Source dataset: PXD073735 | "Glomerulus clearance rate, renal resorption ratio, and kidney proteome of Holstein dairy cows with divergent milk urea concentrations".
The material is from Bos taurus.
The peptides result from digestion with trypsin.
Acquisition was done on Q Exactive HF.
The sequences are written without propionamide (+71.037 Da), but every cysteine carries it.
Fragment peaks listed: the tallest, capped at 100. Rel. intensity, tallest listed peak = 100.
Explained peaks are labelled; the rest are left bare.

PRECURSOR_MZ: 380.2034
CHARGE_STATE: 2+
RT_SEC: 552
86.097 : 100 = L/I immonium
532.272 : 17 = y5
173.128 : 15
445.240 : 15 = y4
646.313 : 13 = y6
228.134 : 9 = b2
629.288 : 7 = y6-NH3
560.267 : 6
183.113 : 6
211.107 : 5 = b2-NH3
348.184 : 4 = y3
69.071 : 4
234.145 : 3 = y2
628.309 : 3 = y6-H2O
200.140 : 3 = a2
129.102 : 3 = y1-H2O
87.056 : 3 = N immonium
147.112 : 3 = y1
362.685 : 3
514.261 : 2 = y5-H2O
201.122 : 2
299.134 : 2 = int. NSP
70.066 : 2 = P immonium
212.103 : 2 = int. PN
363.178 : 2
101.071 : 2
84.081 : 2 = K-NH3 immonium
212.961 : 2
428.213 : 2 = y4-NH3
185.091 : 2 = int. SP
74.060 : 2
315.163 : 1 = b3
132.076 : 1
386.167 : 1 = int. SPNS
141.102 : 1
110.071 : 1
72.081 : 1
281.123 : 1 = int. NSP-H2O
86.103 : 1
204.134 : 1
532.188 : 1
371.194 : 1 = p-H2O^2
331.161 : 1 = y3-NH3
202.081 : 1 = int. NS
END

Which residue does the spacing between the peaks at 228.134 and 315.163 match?
The step is 87.029; serine (S) has residue mass 87.032 and matches it.

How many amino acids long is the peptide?
Length: 7 residues.

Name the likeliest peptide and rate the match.
INSPNSK, probability 99%

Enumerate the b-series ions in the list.
b2 and b3.

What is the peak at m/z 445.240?
At m/z 445.240: y4, corresponding to the last 4 residues (PNSK), charge 1+.

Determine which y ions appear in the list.
y1, y2, y3, y4, y5 and y6.